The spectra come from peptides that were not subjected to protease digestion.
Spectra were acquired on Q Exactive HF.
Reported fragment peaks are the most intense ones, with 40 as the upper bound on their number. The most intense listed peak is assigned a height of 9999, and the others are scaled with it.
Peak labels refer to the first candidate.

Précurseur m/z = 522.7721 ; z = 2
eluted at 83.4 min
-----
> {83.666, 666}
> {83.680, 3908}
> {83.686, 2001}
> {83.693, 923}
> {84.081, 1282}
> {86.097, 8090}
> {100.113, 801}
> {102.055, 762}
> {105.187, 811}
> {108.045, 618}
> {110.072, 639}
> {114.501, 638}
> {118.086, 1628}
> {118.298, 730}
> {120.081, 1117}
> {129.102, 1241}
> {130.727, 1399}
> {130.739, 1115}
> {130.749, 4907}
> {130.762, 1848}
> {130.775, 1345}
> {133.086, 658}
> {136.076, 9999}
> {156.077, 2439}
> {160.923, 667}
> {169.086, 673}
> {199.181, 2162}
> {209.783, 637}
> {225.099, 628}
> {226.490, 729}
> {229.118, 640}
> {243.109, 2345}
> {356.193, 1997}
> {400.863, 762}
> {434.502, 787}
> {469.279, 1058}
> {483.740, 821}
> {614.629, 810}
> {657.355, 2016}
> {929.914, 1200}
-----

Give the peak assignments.
y1 +H at 156.077, y2 +S at 243.109, y3 +L at 356.193, y4 +I at 469.279, y6 +ST at 657.355, y2-H2O at 225.099, immonium L/I at 86.097, immonium H at 110.072, immonium Y at 136.076

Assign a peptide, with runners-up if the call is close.
* [-17.0265]-QLYSTILSH, probability 0.99

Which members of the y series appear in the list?
y1, y2, y3, y4 and y6.

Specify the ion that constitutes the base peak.
m/z 136.076: immonium Y, the immonium ion of tyrosine.